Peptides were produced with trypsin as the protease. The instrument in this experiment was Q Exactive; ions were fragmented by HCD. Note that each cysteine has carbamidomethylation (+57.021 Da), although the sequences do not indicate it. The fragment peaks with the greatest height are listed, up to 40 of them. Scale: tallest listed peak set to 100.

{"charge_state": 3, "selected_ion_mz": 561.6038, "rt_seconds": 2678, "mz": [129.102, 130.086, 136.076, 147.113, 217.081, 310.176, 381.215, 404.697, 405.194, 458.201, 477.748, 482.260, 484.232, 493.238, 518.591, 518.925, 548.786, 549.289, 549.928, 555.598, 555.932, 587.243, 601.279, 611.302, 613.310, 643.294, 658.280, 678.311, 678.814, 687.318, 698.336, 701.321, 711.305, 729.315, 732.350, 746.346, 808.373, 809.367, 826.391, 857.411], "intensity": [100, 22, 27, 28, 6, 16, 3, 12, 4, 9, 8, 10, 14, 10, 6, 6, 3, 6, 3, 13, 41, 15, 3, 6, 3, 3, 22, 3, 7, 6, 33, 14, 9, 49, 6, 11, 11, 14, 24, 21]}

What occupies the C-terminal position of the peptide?
Lysine, i.e. K.

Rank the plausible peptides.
{"EGRDEAAKQSETAYK": "99%"}

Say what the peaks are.
147.113 is y1, 310.176 is y2, 381.215 is y3, 482.260 is y4, 611.302 is y5, 698.336 is y6, 826.391 is y7, 477.748 is y8 2+, 548.786 is y10 2+, 613.310 is y11 2+, 518.591 is y14 3+, 458.201 is b4, 587.243 is b5, 658.280 is b6, 729.315 is b7, 857.411 is b8, 493.238 is b9 2+, 601.279 is b11 2+, 687.318 is b13 2+, 129.102 is y1-H2O, 130.086 is y1-NH3, 809.367 is y7-NH3, 404.697 is y7-H2O 2+, 711.305 is b7-H2O, 484.232 is b9-H2O 2+, 643.294 is b12-NH3 2+, 678.311 is b13-H2O 2+, 701.321 is a7, 555.598 is prec-H2O 3+, 555.932 is prec-NH3 3+, 217.081 is internal SE, 136.076 is imm. Y, 518.925 is y14 3+ isotope